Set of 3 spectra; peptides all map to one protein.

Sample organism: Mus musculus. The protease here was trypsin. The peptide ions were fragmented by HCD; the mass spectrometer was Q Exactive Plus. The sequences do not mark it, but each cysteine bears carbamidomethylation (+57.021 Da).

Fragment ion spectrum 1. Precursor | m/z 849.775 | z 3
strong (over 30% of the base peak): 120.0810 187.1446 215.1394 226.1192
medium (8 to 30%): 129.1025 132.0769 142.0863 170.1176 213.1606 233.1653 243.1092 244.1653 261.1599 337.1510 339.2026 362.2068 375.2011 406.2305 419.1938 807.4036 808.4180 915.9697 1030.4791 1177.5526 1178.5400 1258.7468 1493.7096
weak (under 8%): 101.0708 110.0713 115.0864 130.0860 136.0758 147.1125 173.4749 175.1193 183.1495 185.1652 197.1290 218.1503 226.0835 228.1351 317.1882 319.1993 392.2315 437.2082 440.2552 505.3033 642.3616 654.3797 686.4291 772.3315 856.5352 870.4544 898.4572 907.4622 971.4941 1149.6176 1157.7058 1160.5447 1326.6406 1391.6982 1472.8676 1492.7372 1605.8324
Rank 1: TIFINQPQLTK[hydroxyisobutyryl]FCNNHVSTAK (confidence 90%)
Labelled peaks:
m/z 187.1446: a2
m/z 215.1394: b2
m/z 120.0810: immonium F
m/z 226.1192: int QP
m/z 233.1653: int IF-CO
m/z 362.2068: b3
m/z 406.2305: y4
m/z 915.9697: y15 2+
m/z 1177.5526: y10
m/z 261.1599: int IF
m/z 129.1025: y1-H2O
m/z 1030.4791: y9
m/z 243.1092: int NQ
m/z 339.2026: int PQL
m/z 1492.7372: y12
m/z 1391.6982: y11
m/z 101.0708: immonium Q
m/z 642.3616: y6
m/z 505.3033: y5
m/z 228.1351: int IN
m/z 147.1125: y1
m/z 440.2552: int PQLT
m/z 319.1993: y3
m/z 870.4544: y8
m/z 1160.5447: y10-NH3
m/z 907.4622: y15-NH3 2+
m/z 130.0860: y1-NH3
m/z 218.1503: y2
m/z 971.4941: y16-NH3 2+
m/z 1605.8324: y13
m/z 197.1290: b2-H2O
m/z 110.0713: immonium H

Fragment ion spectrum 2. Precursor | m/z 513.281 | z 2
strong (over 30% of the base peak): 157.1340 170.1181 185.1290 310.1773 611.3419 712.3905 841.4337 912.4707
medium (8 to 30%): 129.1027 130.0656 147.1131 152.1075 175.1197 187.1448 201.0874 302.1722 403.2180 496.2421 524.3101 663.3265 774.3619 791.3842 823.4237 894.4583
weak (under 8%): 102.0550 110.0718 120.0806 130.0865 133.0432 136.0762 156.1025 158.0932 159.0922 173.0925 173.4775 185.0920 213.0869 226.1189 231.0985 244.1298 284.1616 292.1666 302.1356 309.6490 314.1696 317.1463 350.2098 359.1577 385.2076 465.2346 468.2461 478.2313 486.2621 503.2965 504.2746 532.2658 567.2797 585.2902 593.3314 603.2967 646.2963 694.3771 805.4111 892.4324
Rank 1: LAETSK[hydroxyisobutyryl]YK (confidence 90%)
Labelled peaks:
m/z 157.1340: a2
m/z 841.4337: y6
m/z 912.4707: y7
m/z 185.1290: b2
m/z 712.3905: y5
m/z 310.1773: y2
m/z 611.3419: y4
m/z 823.4237: y6-H2O
m/z 524.3101: y3
m/z 129.1027: y1-H2O
m/z 302.1722: int SK[hydroxyisobutyryl]
m/z 147.1131: y1
m/z 201.0874: int AE
m/z 894.4583: y7-H2O
m/z 403.2180: int TSK[hydroxyisobutyryl]
m/z 284.1616: int SK[hydroxyisobutyryl]-H2O
m/z 173.0925: int AE-CO
m/z 385.2076: int TSK[hydroxyisobutyryl]-H2O
m/z 130.0865: y1-NH3
m/z 136.0762: immonium Y
m/z 292.1666: y2-H2O
m/z 532.2658: int ETSK[hydroxyisobutyryl]
m/z 213.0869: int ET-H2O
m/z 504.2746: p-H2O 2+
m/z 314.1696: b3
m/z 465.2346: int SK[hydroxyisobutyryl]Y
m/z 102.0550: immonium E
m/z 302.1356: int AET
m/z 593.3314: y4-H2O
m/z 694.3771: y5-H2O
m/z 231.0985: int ET

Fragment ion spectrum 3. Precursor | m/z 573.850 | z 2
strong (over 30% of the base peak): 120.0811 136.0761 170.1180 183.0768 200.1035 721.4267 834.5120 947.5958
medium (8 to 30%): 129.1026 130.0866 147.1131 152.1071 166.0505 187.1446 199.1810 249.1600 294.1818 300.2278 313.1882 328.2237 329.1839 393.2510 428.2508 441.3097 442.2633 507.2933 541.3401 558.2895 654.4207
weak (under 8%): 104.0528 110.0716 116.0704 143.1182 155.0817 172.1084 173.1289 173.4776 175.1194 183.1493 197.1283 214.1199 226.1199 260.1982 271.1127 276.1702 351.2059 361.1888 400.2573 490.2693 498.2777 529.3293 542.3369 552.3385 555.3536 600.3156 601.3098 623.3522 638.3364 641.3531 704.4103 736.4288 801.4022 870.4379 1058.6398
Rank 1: AQLLK[hydroxyisobutyryl]NVFK (confidence 90%)
Labelled peaks:
m/z 200.1035: b2
m/z 183.0768: b2-NH3
m/z 947.5958: y7
m/z 721.4267: y5
m/z 834.5120: y6
m/z 120.0811: immonium F
m/z 507.2933: y4
m/z 294.1818: y2
m/z 147.1131: y1
m/z 329.1839: int K[hydroxyisobutyryl]N
m/z 129.1026: y1-H2O
m/z 313.1882: b3
m/z 428.2508: int K[hydroxyisobutyryl]NV
m/z 328.2237: int LK[hydroxyisobutyryl]
m/z 130.0866: y1-NH3
m/z 441.3097: int LLK[hydroxyisobutyryl]
m/z 300.2278: int LK[hydroxyisobutyryl]-CO
m/z 541.3401: int LK[hydroxyisobutyryl]NV
m/z 393.2510: y3
m/z 172.1084: a2
m/z 555.3536: int LLK[hydroxyisobutyryl]N
m/z 276.1702: y2-H2O
m/z 214.1199: int NV
m/z 490.2693: y4-NH3
m/z 361.1888: int NVF

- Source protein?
  Phospholipid-transporting ATPase IA (Atp8a1, P70704).

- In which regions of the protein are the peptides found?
  TIFINQPQLTKFCNNHVSTAK (38-58), LAETSKYK (582-589), AQLLKNVFK (1107-1115).

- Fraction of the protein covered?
  They cover 3% of the protein, 38 of its 1164 residues.